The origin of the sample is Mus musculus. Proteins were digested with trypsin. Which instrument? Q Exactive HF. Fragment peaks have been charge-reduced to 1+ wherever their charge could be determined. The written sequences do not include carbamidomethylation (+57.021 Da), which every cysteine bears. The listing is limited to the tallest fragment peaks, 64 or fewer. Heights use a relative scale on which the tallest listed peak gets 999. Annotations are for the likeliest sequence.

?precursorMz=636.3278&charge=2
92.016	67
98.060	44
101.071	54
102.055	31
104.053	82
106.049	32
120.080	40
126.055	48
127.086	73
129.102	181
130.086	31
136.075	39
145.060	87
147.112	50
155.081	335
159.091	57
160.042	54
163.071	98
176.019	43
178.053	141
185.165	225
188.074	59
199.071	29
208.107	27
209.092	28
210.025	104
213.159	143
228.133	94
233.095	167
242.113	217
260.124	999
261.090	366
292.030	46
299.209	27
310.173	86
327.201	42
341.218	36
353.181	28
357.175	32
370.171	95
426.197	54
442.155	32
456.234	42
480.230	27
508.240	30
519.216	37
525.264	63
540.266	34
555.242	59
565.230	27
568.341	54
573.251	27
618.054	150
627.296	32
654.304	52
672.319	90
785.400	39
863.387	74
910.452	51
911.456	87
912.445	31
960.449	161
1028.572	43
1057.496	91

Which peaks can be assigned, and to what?
m/z 106.049: y1
m/z 163.071: y2
m/z 260.124: y3
m/z 213.159: b2
m/z 672.319: b7
m/z 785.400: b8
m/z 145.060: y2-H2O
m/z 242.113: y3-H2O
m/z 370.171: y4-H2O
m/z 912.445: y10-H2O
m/z 540.266: b5-H2O
m/z 654.304: b7-H2O
m/z 185.165: a2
m/z 228.133: GGL internal
m/z 327.201: GGLV internal
m/z 341.218: LVQ internal
m/z 357.175: EGGL internal
m/z 101.071: imm Q
m/z 102.055: imm E

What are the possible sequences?
LVESEGGLVQPGS (prob. 0.99)

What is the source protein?
Immunoglobulin heavy variable 5-16 (Ighv5-16, A0A0B4J1P4), residues 23 to 35.

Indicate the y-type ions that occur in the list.
y1, y2 and y3.